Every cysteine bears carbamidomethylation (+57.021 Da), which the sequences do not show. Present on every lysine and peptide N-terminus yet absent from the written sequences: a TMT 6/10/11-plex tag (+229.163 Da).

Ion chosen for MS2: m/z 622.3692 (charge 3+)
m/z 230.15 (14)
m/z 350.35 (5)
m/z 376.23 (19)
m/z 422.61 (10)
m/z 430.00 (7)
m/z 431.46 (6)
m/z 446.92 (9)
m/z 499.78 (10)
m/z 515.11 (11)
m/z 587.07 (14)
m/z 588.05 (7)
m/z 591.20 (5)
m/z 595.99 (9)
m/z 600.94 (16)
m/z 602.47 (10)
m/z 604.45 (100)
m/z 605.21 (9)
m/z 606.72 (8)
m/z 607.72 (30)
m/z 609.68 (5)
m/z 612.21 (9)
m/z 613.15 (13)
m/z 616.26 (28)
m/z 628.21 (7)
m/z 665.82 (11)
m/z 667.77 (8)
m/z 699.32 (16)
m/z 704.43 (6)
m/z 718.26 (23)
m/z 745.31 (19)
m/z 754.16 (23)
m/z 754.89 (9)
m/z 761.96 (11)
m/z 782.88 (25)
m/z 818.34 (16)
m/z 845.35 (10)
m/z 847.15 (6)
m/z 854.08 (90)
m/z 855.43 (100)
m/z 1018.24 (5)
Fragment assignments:
376.23: y1 +K
602.47: y9²⁺
718.26: y11²⁺ +TM
782.88: y12²⁺ +E
745.31: b5-H2O or b12²⁺
Best hit: AETMTVSSLAIRK
Confidence: very likely, 90%
Calculated monoisotopic mass: 1864.0858 Da
Precursor mass error: +0.0 ppm
Organism: Mus musculus
Order not shown by the fragments: T3-M4, T5-R12

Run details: Organism(s): Mus musculus. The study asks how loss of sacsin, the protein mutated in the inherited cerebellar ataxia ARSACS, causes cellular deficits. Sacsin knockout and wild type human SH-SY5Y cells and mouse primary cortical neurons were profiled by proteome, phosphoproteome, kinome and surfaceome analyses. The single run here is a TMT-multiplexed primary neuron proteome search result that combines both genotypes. Cleavage enzyme: trypsin. The peptide ions were fragmented by CID. Low-resolution MS/MS; allow 0.5 m/z on fragment masses.